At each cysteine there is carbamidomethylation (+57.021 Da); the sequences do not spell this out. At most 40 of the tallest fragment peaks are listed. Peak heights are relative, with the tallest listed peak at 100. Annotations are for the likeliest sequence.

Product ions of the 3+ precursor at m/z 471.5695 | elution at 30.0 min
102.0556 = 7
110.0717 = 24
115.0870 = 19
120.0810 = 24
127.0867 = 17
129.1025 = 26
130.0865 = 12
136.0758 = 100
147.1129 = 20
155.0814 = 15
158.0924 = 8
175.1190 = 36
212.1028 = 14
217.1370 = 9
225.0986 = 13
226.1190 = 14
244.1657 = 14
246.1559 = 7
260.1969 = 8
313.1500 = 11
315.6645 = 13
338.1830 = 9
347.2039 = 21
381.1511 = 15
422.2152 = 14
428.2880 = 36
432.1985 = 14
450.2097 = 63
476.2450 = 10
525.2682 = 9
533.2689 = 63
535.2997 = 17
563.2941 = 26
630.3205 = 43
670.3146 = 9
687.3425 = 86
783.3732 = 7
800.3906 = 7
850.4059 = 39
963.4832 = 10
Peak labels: y1 175.1190 | y2 246.1559 | y3 347.2039 | y4 476.2450 | y5 533.2689 | y6 630.3205 | y6^2 315.6645 | y7 687.3425 | y8 850.4059 | y9 963.4832 | b2 226.1190 | b3 313.1500 | b4 450.2097 | b5 563.2941 | b7 783.3732 | y1-NH3 158.0924 | y7-NH3 670.3146 | b4-H2O 432.1985 | a4 422.2152 | a5 535.2997 | internal-GP-CO 127.0867 | internal-GP 155.0814 | internal-GPG 212.1028 | internal-SH 225.0986 | internal-SHL 338.1830 | immonium E 102.0556 | immonium H 110.0717 | immonium Y 136.0758
Best candidate: PQSHLYGPGETAR
Match confidence: confident
Could also be: -
Modified residues: none | Calculated mass: 1411.6844 Da | Precursor mass error: +1.6 ppm | Intensity explained: 78% | Bond coverage: 11 of 12 | Protein: Neural cell adhesion molecule L1 (L1CAM, P32004) | Residues: 339-351 | Organism: Homo sapiens | Order not shown by the fragments: P1-Q2

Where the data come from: Organism of origin: Homo sapiens. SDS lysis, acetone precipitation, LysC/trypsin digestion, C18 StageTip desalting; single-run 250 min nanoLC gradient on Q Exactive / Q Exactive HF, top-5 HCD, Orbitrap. The digestion used trypsin. Fragmentation technique: HCD.